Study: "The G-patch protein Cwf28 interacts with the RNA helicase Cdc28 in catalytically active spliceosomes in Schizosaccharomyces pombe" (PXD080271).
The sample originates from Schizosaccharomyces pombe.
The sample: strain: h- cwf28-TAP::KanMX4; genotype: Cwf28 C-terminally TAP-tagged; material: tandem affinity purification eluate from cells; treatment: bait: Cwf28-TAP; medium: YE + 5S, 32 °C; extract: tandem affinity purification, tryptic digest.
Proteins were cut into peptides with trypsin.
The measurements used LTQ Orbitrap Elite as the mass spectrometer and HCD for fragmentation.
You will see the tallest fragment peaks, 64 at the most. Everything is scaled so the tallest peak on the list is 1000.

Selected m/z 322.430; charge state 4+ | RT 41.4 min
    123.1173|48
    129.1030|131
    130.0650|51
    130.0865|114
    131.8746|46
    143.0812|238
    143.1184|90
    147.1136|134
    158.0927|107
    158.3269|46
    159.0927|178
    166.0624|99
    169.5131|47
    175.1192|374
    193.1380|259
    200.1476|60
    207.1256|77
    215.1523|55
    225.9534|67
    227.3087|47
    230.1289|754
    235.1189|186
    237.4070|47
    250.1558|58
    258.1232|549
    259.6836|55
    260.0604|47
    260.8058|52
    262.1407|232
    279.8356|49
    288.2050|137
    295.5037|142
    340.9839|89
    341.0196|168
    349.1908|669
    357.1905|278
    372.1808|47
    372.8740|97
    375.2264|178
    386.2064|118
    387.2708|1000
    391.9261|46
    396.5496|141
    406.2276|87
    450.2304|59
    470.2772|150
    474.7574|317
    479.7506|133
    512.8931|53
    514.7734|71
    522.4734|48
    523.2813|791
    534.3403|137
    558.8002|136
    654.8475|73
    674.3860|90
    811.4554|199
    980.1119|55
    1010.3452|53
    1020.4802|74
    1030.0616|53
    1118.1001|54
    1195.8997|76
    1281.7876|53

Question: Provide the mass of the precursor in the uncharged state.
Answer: The value is 1285.691 Da, the product of (m/z − 1.00728) and 4.

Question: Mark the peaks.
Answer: y8^2 = 523.2813, y8^3 = 349.1908, y7^2 = 474.7574, y2 = 262.1407, y6 = 811.4554, y3 = 375.2264, imm(W) = 159.0927, y10^3 = 396.5496, y9^2 = 558.8002, y1 = 147.1136, y1-H2O = 129.1030, y1-NH3 = 130.0865, y9^3 = 372.8740, a2 = 143.1184, y5 = 674.3860, y6^2 = 406.2276, y8-NH3^2 = 514.7734, internal PHH = 372.1808

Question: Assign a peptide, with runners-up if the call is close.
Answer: VAAPHHWLLDK
Confidence: firm